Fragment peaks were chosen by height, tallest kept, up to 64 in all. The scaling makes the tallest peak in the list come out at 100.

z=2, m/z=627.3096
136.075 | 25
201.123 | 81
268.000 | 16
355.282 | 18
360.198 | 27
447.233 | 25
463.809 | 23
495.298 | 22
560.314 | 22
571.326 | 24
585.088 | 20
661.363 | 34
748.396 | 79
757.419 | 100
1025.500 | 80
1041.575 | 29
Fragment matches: 136.075 imm(Y); 201.123 a2; 360.198 y3; 447.233 y4; 560.314 y5; 661.363 y6; 748.396 y7; 1025.500 y10
Best match: DLGGYSTISGQR
Reliability: 0.99
Competing matches: none in contention
Chemical formula: C52H84N16O20
Mass error: -0.1 ppm
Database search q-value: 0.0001
Protein: Tyrosine-protein phosphatase (iphP1, A0A0D8FT30)
Position in protein: 21-32
Order not fixed by the main ion series: D1-L2, G3-Y5, G10-R12

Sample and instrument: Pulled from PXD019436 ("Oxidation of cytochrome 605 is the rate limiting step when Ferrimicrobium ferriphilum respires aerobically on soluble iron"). Source species: Ferrimicrobium acidiphilum DSM 19497. Conditions of this sample: strain: DSM 19497; material: cells. Proteins were cut into peptides with trypsin. Run on Orbitrap Fusion, fragmented with HCD.